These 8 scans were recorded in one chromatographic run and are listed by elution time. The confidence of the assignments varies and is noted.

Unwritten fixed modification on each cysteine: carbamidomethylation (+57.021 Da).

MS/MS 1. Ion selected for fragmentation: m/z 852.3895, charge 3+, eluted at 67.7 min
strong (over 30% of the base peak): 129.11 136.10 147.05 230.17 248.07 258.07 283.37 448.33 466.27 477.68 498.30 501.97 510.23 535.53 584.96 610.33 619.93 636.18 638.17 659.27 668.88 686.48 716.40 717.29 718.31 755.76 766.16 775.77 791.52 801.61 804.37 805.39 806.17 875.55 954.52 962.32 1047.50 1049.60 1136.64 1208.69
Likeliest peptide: DGKKS(ph)NLSS(ph)PSSASSSASPATTVTK, long shot; alternatively DGKKSNLS(ph)S(ph)PSSASSSASPATTVTK, long shot; alternatively DGKKSNLSS(ph)PS(ph)SASSSASPATTVTK, long shot; alternatively DGKKS(ph)NLS(ph)SPSSASSSASPATTVTK, long shot
These differ only in where the modification sits.
Interpreted peaks, assuming the first:
129.11 y1-H2O
147.05 y1
248.07 y2
448.33 y4
717.29 y7
718.31 y7 M+1
804.37 y8
805.39 y8 M+1
875.55 y9
962.32 y10
1049.60 y11
1136.64 y12

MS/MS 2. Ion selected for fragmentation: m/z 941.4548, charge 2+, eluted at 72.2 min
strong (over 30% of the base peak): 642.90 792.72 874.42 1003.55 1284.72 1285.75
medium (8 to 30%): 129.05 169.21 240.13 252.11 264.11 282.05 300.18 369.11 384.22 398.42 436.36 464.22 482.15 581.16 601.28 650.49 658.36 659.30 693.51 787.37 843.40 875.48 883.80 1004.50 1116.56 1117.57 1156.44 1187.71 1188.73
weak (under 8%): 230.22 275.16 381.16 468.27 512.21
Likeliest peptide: LSS(ph)ETPALESEGPQTKK, toss-up; alternatively LS(ph)SETPALESEGPQTKK, long shot; alternatively LSSET(ph)PALESEGPQTKK, long shot
These differ only in where the modification sits.
Interpreted peaks, assuming the first:
129.05 y1-H2O
275.16 y2
601.28 y5
642.90 y12++
658.36 y6
659.30 y6 M+1
693.51 y13++
787.37 y7
792.72 y15-H3PO4++
874.42 y8
875.48 y8 M+1
1003.55 y9
1004.50 y9 M+1
1116.56 y10
1117.57 y10 M+1
1187.71 y11
1188.73 y11 M+1
1284.72 y12
1285.75 y12 M+1

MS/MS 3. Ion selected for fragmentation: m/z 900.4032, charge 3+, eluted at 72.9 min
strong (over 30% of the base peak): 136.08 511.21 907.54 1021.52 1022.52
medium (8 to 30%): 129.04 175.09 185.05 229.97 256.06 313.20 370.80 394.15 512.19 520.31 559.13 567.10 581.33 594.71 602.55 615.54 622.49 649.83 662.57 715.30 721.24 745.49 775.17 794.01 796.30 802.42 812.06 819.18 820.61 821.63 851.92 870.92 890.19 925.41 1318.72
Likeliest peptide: HDASSS(ph)PSSSPSSSPSIPNNDAVHVR, long shot; alternatively HDASSSPSSS(ph)PSSSPSIPNNDAVHVR, long shot; alternatively HDASSSPSSSPSSS(ph)PSIPNNDAVHVR, long shot; alternatively HDASS(ph)SPSSSPSSSPSIPNNDAVHVR, long shot
These differ only in where the modification sits.
Interpreted peaks, assuming the first:
175.09 y1
256.06 y2-H2O or y4++
394.15 y3-NH3 or b4-NH3
511.21 y9++
567.10 b6-H3PO4
581.33 y5
907.54 y8-NH3
925.41 b10-H3PO4
1021.52 y9
1022.52 y9 M+1
1318.72 y12

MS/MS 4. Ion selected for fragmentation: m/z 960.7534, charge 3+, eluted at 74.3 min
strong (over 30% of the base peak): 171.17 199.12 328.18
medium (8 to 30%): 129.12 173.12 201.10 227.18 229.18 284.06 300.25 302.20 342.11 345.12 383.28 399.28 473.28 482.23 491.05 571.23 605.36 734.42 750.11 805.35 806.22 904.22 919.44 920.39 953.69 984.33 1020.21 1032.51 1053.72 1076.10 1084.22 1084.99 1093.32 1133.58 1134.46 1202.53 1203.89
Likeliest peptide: VVEATPEDGTASS(ph)QKS(ph)TINAENENTK, long shot; alternatively VVEATPEDGTAS(ph)SQKS(ph)TINAENENTK, long shot; alternatively VVEATPEDGT(ph)ASSQKS(ph)TINAENENTK, long shot; alternatively VVEATPEDGTAS(ph)S(ph)QKSTINAENENTK, long shot
These differ only in where the modification sits.
Interpreted peaks, assuming the first:
129.12 y1-H2O
171.17 a2
199.12 b2
300.25 a3
328.18 b3
399.28 b4
473.28 y4-H2O
482.23 b5-H2O
605.36 y5
734.42 y6
805.35 y7
919.44 y8
1032.51 y9
1133.58 y10
1134.46 y10 M+1
1202.53 y11-H3PO4

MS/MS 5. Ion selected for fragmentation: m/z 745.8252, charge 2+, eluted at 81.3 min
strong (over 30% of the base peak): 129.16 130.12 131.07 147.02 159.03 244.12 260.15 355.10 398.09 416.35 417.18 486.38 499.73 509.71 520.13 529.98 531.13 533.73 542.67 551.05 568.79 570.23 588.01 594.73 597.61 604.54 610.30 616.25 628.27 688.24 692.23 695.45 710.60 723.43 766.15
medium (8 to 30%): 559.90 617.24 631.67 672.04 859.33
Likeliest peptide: SAS(ph)S(ph)SSTINHVLK, long shot; alternatively SASS(ph)S(ph)STINHVLK, long shot; alternatively SASSS(ph)S(ph)TINHVLK, long shot; alternatively S(ph)ASS(ph)SSTINHVLK, long shot
These differ only in where the modification sits.
Interpreted peaks, assuming the first:
131.07 a2
147.02 y1
159.03 b2
260.15 y2
499.73 y9++
610.30 y5
723.43 y6

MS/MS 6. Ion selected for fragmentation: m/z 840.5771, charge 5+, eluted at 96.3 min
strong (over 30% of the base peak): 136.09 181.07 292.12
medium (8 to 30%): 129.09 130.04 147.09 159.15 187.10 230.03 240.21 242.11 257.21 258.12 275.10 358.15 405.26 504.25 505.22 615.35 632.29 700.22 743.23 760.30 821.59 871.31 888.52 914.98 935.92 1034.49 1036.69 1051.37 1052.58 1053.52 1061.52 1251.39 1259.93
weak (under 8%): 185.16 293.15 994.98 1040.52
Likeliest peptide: YQLQPDDSHYDEEREAS(ph)KLDPTSYEAYQQQTQQK, long shot; alternatively YQLQPDDSHYDEEREASKLDPTS(ph)YEAYQQQTQQK, long shot; alternatively YQLQPDDSHYDEEREASKLDPT(ph)SYEAYQQQTQQK, long shot; alternatively YQLQPDDS(ph)HYDEEREASKLDPTSYEAYQQQTQQK, long shot
These differ only in where the modification sits.
Interpreted peaks, assuming the first:
129.09 y1-H2O
136.09 imm. Y
147.09 y1
257.21 y2-H2O
258.12 y2-NH3
275.10 y2
292.12 b2
405.26 b3
504.25 y4
505.22 a4
615.35 y5-NH3 or b10-H2O++
632.29 y5
760.30 y6
888.52 y7
1034.49 y8-NH3
1051.37 y8

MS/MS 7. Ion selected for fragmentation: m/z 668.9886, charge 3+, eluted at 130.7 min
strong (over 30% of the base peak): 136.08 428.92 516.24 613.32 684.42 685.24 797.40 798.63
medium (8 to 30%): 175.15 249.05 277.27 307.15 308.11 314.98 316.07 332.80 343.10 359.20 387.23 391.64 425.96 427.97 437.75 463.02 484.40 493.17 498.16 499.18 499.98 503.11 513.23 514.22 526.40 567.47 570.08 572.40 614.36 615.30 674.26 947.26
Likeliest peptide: T(ph)NSFVGTEEYIAPEVIR, toss-up; alternatively T(ph)NSFVGTEEYLAPEVIR, long shot; alternatively TNS(ph)FVGTEEYIAPEVIR, long shot
Interpreted peaks, assuming the first:
136.08 imm. Y
175.15 y1
307.15 y5++
387.23 y3
516.24 y4
613.32 y5
614.36 y5 M+1
684.42 y6
797.40 y7

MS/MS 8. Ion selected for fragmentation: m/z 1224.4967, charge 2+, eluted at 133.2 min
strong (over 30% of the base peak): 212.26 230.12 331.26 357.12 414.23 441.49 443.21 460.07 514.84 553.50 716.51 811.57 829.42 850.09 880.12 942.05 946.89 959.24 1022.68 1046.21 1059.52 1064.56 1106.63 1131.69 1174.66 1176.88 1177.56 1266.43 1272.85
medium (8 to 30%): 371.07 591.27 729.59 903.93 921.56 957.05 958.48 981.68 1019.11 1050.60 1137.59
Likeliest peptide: DNDDMEIDDLDTELGSSAT(ph)PSK, likely; alternatively DNDDMEIDDLDTELGSS(ph)ATPSK, long shot
These differ only in where the modification sits.
Interpreted peaks, assuming the first:
212.26 b2-H2O
230.12 b2
331.26 y3
414.23 y4-H3PO4
443.21 b4-NH3
460.07 b4
591.27 b5
716.51 y8-H3PO4
829.42 y9-H3PO4
958.48 y10-H3PO4
1059.52 y11-H3PO4
1174.66 y12-H3PO4
1272.85 y12

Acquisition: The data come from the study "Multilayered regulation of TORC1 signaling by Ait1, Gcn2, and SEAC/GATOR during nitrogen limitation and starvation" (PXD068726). Organism: Saccharomyces cerevisiae. The study examines how the TORC1 regulators Ait1, Gcn2 and SEAC/GATOR tune TORC1 signalling in budding yeast as cells shift from glutamine to proline medium and then to complete nitrogen starvation. Phosphoproteomics, with total protein measured from the enrichment flow-through, is compared across mutant strains and nitrogen conditions. The proteins had been digested by trypsin. Which instrument? Orbitrap Fusion Lumos. MS2 resolution: low (0.5 m/z tolerance).